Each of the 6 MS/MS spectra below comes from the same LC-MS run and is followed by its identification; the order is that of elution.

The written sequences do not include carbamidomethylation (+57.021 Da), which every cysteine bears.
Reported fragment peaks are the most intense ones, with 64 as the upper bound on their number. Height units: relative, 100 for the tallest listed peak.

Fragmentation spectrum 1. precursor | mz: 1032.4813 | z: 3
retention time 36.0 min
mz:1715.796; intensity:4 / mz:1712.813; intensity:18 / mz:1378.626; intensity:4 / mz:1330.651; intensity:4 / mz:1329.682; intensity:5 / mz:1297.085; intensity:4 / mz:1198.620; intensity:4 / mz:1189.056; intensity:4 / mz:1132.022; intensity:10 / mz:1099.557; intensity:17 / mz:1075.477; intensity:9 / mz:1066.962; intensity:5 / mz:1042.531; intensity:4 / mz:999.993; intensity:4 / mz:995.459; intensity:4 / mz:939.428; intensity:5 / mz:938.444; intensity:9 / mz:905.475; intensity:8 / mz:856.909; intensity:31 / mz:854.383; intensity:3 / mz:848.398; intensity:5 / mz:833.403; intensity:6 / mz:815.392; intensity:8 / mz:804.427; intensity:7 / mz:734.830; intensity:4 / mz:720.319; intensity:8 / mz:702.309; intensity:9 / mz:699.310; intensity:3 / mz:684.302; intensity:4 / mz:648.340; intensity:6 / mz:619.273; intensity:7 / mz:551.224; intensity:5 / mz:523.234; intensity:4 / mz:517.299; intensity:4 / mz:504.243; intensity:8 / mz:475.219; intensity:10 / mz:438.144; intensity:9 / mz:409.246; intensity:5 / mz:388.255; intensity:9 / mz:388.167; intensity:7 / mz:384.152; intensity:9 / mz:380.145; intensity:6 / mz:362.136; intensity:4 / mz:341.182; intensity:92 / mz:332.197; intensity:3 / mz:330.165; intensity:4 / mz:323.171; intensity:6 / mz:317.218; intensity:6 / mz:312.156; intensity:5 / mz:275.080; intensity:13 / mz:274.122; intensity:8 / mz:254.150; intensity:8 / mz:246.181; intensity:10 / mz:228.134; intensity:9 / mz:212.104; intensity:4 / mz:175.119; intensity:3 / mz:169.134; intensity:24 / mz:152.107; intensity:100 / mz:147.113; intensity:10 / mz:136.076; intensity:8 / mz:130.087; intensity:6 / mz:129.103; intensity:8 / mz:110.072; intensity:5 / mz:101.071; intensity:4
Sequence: SGK(cr)YDTIICNYPNGDMVGHTGVMEAAVK
Match confidence: 0.99
PTMs: crotonylation on K3
Calculated mass: 3094.4198 Da
Order not shown by the fragments: S1-K3, P12-M16, G21-V22
Fragment assignments:
* 341.182 = b3
* 856.909 = y17²⁺
* 1712.813 = y17
* 1099.557 = y11
* 275.080 = CN internal
* 475.219 = K(cr)YD internal
* 147.113 = y1
* 246.181 = y2
* 1132.022 = y21²⁺
* 388.255 = y4
* 1075.477 = y20²⁺
* 438.144 = CNY internal
* 384.152 = PNGD internal
* 938.444 = y18²⁺
* 702.309 = b6-H2O
* 905.475 = y9
* 274.122 = IC internal
* 254.150 = GK(cr) internal
* 136.076 = Y immonium
* 815.392 = b7-H2O
* 129.103 = y1-H2O
* 720.319 = b6
* 504.243 = b4
* 619.273 = b5
* 388.167 = ICN internal
* 804.427 = y8
* 380.145 = YDT internal
* 833.403 = b7
* 317.218 = y3
* 130.087 = y1-NH3
* 648.340 = y6
* 323.171 = b3-H2O
* 1066.962 = y20-NH3²⁺
* 312.156 = DTI-H2O internal
* 110.072 = H immonium
* 848.398 = y17-NH3²⁺
* 995.459 = y19²⁺
* 517.299 = y5
* 1042.531 = y10
* 330.165 = DTI internal
* 1198.620 = y12
* 212.104 = PN internal
* 362.136 = YDT-H2O internal

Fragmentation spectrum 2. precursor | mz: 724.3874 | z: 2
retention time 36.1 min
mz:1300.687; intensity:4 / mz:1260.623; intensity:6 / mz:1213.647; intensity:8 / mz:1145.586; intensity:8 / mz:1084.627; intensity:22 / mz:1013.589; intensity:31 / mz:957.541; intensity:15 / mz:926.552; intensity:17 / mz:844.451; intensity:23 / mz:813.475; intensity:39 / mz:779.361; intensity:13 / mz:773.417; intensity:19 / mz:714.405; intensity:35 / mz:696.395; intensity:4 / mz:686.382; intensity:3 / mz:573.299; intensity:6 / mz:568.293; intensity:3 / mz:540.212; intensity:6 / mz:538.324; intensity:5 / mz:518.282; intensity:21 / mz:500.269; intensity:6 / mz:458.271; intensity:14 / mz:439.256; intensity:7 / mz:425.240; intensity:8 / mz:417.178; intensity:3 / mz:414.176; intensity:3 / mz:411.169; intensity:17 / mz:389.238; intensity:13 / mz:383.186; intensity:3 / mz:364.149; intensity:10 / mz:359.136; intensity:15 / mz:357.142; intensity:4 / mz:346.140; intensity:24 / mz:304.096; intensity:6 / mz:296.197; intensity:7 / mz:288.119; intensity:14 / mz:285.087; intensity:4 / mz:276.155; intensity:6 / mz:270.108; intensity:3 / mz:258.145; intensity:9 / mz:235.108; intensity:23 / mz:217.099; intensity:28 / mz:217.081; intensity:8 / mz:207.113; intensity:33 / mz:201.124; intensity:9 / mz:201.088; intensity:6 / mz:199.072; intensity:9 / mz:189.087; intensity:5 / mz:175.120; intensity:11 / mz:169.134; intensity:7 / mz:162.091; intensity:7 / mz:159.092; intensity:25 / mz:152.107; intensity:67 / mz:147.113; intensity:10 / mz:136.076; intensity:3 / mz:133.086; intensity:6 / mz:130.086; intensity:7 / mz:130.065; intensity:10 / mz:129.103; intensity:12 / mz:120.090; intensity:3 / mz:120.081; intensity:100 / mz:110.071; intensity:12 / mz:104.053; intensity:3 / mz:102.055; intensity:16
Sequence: FSEASLVK(cr)ELEK
Match confidence: 0.99
PTMs: crotonylation on K8
Calculated mass: 1446.7606 Da
Order not shown by the fragments: none
Fragment assignments:
* 120.081 = F immonium
* 813.475 = y6
* 714.405 = y5
* 207.113 = a2
* 1013.589 = y8
* 217.099 = b2-H2O
* 346.140 = b3-H2O
* 235.108 = b2
* 1084.627 = y9
* 518.282 = y4
* 926.552 = y7
* 102.055 = E immonium
* 288.119 = SEA internal
* 389.238 = y3
* 129.103 = y1-H2O
* 147.113 = y1
* 364.149 = b3
* 199.072 = SE-H2O internal
* 201.124 = SL internal
* 258.145 = y2-H2O
* 425.240 = VK(cr)E internal
* 217.081 = SE internal
* 439.256 = K(cr)EL internal
* 296.197 = VK(cr) internal
* 130.086 = y1-NH3
* 500.269 = y4-H2O
* 276.155 = y2
* 201.088 = EA internal
* 538.324 = LVK(cr)E internal
* 189.087 = SE-CO internal
* 696.395 = y5-H2O
* 1300.687 = y11
* 270.108 = SEA-H2O internal
* 417.178 = b4-H2O

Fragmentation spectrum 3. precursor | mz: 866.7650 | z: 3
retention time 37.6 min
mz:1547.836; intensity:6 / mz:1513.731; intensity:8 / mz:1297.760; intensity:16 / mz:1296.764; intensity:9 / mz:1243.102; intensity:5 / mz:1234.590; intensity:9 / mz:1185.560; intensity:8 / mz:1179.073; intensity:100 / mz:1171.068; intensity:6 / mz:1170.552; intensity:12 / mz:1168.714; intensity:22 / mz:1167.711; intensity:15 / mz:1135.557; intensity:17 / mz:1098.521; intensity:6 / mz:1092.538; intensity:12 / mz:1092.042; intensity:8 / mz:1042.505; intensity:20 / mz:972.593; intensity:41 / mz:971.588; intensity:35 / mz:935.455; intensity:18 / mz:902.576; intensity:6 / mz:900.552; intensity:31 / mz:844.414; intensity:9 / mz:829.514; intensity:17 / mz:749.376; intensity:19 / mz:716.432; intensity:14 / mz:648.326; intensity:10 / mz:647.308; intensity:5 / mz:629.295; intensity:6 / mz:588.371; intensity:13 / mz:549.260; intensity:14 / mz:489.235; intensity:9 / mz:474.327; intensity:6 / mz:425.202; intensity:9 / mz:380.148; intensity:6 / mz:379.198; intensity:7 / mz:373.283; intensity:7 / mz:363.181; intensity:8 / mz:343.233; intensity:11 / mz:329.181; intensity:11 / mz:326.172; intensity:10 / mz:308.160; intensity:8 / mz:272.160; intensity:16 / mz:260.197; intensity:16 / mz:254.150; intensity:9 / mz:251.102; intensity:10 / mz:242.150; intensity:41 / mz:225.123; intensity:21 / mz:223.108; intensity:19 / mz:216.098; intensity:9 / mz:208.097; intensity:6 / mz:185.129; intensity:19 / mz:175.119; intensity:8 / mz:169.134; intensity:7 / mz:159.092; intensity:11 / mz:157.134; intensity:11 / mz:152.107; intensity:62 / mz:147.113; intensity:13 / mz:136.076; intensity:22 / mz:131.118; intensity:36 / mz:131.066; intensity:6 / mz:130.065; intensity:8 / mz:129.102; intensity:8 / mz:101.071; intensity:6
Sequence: IQSSVTTRPDISQSYWTVWGMR
Match confidence: 0.99
PTMs: none
Calculated mass: 2597.2697 Da
Order not shown by the fragments: T6-D10, I11-Q13, G20-M21
Fragment assignments:
* 1179.073 = y20²⁺
* 242.150 = b2
* 136.076 = Y immonium
* 225.123 = b2-NH3
* 1042.505 = y17²⁺
* 749.376 = y6
* 935.455 = y7
* 1135.557 = y19²⁺
* 549.260 = y4
* 1092.538 = y18²⁺+i
* 1170.552 = y20-NH3²⁺
* 329.181 = b3
* 159.092 = W immonium
* 326.172 = PDI internal
* 648.326 = y5
* 1234.590 = y21-NH3²⁺
* 363.181 = y3
* 1513.731 = y12
* 1185.560 = y9
* 1092.042 = y18²⁺
* 175.119 = y1
* 1098.521 = y8
* 101.071 = Q immonium
* 1243.102 = y21²⁺

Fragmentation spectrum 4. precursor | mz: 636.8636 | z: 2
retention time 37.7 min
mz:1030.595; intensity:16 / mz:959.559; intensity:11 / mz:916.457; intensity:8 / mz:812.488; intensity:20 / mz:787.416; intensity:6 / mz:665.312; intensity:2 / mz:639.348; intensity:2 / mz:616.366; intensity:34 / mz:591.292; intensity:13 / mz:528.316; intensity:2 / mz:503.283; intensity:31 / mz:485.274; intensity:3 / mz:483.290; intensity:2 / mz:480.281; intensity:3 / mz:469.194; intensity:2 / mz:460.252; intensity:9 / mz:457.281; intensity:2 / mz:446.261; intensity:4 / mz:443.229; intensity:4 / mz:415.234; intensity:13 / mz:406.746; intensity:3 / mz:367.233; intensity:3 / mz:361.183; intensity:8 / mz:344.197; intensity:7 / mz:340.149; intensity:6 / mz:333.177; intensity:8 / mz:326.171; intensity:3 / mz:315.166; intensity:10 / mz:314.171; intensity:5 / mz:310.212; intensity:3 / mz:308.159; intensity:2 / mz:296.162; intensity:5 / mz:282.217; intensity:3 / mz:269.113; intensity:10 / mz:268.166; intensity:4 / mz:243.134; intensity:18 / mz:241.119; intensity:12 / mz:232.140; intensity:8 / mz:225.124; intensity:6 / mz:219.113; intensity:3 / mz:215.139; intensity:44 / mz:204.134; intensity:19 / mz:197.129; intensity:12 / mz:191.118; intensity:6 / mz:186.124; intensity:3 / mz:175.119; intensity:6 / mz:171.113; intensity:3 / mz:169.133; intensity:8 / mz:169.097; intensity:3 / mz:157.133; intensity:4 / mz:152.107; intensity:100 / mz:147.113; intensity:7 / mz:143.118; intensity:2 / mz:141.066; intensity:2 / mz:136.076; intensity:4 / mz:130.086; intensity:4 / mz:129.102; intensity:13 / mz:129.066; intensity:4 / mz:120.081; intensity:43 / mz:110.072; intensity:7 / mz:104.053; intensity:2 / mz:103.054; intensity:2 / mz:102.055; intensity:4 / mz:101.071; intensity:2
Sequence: ELAFK(cr)LGLEGK
Match confidence: 0.99
PTMs: crotonylation on K5
Calculated mass: 1271.7125 Da
Order not shown by the fragments: E1-L2
Fragment assignments:
* 215.139 = a2
* 120.081 = F immonium
* 616.366 = y6
* 503.283 = y5
* 812.488 = y7
* 204.134 = y2
* 243.134 = b2
* 1030.595 = y9
* 129.102 = y1-H2O
* 415.234 = AFK(cr) internal
* 959.559 = y8
* 315.166 = y3-H2O
* 333.177 = y3
* 344.197 = FK(cr) internal
* 147.113 = y1
* 191.118 = AF-CO internal
* 225.124 = b2-H2O
* 314.171 = b3
* 296.162 = b3-H2O
* 446.261 = y4
* 102.055 = a1
* 130.086 = y1-NH3
* 443.229 = b4-H2O
* 367.233 = K(cr)LG internal
* 480.281 = y8²⁺
* 282.217 = K(cr)L-CO internal
* 406.746 = y7²⁺
* 171.113 = LG internal
* 310.212 = K(cr)L internal
* 485.274 = y5-H2O
* 186.124 = y2-H2O
* 219.113 = AF internal
* 457.281 = FK(cr)L internal
* 639.348 = b5-H2O
* 528.316 = LAFK(cr) internal
* 143.118 = LG-CO internal

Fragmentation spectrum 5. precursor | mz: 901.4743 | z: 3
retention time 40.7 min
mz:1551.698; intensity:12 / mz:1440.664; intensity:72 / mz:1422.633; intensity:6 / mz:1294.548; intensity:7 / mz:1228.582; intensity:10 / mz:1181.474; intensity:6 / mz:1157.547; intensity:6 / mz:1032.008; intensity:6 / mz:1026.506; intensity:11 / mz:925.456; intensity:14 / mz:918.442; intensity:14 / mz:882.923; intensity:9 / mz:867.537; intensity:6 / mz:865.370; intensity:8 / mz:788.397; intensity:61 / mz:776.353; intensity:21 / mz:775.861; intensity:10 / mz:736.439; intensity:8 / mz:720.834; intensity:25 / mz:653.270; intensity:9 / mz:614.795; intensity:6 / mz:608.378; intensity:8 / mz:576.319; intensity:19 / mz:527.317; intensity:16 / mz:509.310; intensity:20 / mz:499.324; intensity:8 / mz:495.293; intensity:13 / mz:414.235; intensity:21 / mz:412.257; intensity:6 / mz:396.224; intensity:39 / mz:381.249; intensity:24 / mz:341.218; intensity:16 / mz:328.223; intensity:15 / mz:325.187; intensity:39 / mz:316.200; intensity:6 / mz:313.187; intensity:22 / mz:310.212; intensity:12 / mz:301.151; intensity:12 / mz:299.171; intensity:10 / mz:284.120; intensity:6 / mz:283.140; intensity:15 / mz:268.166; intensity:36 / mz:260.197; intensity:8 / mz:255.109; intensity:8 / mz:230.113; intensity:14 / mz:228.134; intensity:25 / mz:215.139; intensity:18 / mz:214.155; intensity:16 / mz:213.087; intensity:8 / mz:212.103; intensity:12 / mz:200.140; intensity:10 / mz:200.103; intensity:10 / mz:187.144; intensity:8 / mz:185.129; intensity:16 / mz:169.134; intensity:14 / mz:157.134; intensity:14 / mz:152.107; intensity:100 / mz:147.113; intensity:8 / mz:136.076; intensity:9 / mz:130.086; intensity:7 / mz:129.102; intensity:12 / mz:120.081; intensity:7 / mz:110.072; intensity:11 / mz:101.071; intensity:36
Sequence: IAQTLLNLAK(cr)QPDAMTHPDGMQIK
Match confidence: 0.99
PTMs: crotonylation on K10
Calculated mass: 2701.3931 Da
Order not shown by the fragments: I1-A2, N7-L8, K10-Q11, P12-D13, P18-D19, G20-Q22
Fragment assignments:
* 1440.664 = y13
* 788.397 = y7
* 396.224 = b4-H2O
* 325.187 = K(cr)Q internal
* 268.166 = AK(cr) internal
* 101.071 = Q immonium
* 228.134 = LN internal
* 720.834 = y13²⁺
* 381.249 = LAK(cr) internal
* 313.187 = b3
* 776.353 = y14-NH3²⁺
* 414.235 = b4
* 509.310 = b5-H2O
* 576.319 = y5
* 215.139 = TL internal
* 185.129 = b2
* 341.218 = LLN internal
* 527.317 = b5
* 283.140 = AQT-H2O internal
* 328.223 = TLL internal
* 230.113 = QT internal
* 918.442 = y16²⁺
* 925.456 = y8
* 157.134 = a2
* 495.293 = NLAK(cr) internal
* 310.212 = TLL-H2O internal
* 129.102 = y1-H2O
* 212.103 = QT-H2O internal
* 301.151 = AQT internal
* 1551.698 = y14-NH3
* 1026.506 = y9
* 110.072 = H immonium
* 200.103 = AQ internal
* 775.861 = y14-H2O²⁺
* 299.171 = NLA internal
* 200.140 = LN-CO internal
* 1228.582 = y11
* 653.270 = PDAMTH internal
* 882.923 = y15²⁺
* 213.087 = PD internal
* 147.113 = y1
* 187.144 = TL-CO internal
* 736.439 = b7-H2O
* 260.197 = y2
* 499.324 = a5
* 130.086 = y1-NH3
* 412.257 = LNLA internal
* 614.795 = y11²⁺
* 1157.547 = y10
* 1032.008 = y18²⁺
* 867.537 = b8

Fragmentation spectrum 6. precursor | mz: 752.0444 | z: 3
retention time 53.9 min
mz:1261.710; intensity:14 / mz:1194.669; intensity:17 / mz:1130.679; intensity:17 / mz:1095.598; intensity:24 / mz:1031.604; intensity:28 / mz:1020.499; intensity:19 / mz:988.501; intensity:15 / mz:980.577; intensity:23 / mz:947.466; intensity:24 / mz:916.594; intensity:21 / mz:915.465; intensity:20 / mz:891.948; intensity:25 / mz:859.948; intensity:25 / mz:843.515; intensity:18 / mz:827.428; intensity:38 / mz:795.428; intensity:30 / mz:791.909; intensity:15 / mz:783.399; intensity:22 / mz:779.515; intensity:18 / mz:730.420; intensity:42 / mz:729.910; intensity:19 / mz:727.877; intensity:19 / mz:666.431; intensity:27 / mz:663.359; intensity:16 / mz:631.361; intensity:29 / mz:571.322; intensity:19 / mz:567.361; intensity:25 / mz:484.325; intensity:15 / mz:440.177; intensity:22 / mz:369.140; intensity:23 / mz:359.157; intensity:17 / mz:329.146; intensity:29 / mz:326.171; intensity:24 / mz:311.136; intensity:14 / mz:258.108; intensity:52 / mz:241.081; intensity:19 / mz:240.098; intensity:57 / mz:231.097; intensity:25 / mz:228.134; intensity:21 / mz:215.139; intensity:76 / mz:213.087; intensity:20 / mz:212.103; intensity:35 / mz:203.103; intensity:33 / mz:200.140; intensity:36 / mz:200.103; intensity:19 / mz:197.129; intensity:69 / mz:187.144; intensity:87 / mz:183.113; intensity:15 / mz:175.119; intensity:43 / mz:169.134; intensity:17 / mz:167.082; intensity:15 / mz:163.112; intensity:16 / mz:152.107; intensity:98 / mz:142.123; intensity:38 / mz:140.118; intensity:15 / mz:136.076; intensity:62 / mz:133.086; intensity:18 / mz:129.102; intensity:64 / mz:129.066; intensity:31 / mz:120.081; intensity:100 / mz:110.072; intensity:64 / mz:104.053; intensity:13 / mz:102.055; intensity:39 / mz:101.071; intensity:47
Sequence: ITEQEAQEMVDHLVM(ox)K(cr)LR
Match confidence: 0.99
PTMs: oxidation on M15 and crotonylation on K16
Calculated mass: 2253.1133 Da
Order not shown by the fragments: I1-T2, E3-Q4, L13-V14, K16-L17
Fragment assignments:
* 187.144 = a2
* 215.139 = b2
* 197.129 = b2-H2O
* 110.072 = H immonium
* 101.071 = Q immonium
* 175.119 = y1
* 102.055 = E immonium
* 827.428 = y13²⁺
* 795.428 = y13-CH4SO²⁺
* 329.146 = QEA internal
* 631.361 = y4
* 1031.604 = y8-CH4SO
* 666.431 = y5-CH4SO
* 891.948 = y14²⁺
* 859.948 = y14-CH4SO²⁺
* 567.361 = y4-CH4SO
* 326.171 = b3-H2O
* 947.466 = y15-NH3²⁺
* 1095.598 = y8
* 980.577 = y7
* 783.399 = y12-NH3²⁺
* 727.877 = y11²⁺
* 1020.499 = y16²⁺
* 843.515 = y6
* 779.515 = y6-CH4SO
* 359.157 = TEQ internal
* 1194.669 = y9
* 663.359 = y10²⁺
* 988.501 = y16-CH4SO²⁺
* 791.909 = y12²⁺
* 484.325 = y3
* 311.136 = QEA-H2O internal
* 1261.710 = y10-CH4SO
* 104.053 = M immonium

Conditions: This one is from Escherichia coli. Sample details: material: whole-cell protein; genotype: wild type; extract: crotonyl-lysine peptide enrichment. Proteins were cut into peptides with trypsin. Instrument = Q Exactive; fragmentation = HCD.